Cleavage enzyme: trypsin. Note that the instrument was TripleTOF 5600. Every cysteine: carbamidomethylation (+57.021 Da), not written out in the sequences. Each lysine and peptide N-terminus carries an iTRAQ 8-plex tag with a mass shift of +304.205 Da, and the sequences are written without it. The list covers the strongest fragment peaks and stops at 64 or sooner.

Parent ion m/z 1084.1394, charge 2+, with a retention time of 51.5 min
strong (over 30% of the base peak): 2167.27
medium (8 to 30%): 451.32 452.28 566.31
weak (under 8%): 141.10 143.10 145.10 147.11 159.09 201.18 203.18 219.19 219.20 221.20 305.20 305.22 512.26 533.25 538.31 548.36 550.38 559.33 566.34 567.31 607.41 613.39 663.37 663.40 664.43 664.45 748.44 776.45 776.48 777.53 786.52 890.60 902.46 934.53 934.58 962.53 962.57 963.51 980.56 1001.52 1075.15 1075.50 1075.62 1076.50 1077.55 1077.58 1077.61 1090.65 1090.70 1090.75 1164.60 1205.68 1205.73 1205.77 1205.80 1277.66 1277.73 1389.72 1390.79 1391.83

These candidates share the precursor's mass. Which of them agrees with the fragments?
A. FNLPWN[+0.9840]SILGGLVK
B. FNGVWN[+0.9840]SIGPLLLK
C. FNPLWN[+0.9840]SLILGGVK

Answer: C

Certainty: 0.99
Fragment assignments:
m/z 451.32: y1
m/z 452.28: b1
m/z 550.38: y2
m/z 566.31: b2
m/z 607.41: y3
m/z 663.37: b3
m/z 664.43: y4
m/z 776.45: b4
m/z 777.53: y5
m/z 890.60: y6
m/z 962.53: b5
m/z 1075.15: precursor-H2O 2+
m/z 1075.62: precursor-NH3 2+
m/z 1077.58: b6
m/z 1090.70: y8
m/z 1164.60: b7
m/z 1205.73: y9
m/z 1277.66: b8
m/z 1390.79: b9
m/z 1391.83: y10
m/z 2167.27: precursor